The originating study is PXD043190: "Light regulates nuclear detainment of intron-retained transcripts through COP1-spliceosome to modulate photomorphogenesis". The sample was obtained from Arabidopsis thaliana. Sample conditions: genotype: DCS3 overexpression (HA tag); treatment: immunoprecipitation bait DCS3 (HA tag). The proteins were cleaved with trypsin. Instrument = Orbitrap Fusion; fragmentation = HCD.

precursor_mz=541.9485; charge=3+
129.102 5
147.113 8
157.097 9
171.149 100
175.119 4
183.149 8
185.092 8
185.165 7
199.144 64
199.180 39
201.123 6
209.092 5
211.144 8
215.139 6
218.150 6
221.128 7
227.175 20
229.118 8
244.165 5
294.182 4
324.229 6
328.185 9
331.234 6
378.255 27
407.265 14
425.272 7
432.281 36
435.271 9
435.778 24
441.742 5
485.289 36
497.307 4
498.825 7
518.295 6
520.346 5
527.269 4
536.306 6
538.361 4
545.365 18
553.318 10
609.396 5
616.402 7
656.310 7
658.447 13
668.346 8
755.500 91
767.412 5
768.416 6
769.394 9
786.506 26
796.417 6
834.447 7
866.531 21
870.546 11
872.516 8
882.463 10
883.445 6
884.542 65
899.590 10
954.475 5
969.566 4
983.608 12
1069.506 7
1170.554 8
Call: EELEQLLLEHQSR - 90%
Mods: none; Calculated monoisotopic mass: 1622.8264 Da; Error: -1.7 ppm; Share of listed intensity explained: 3%; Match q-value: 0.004; Source protein: At4g33625 (At4g33625, Q8GXK1); Organism: Arabidopsis thaliana; Stretches of unproven order: E1-L6, H10-S12
Matched peaks: y1 175.119 | y4 527.269 | y5 656.310 | y6 769.394 | y7^2 441.742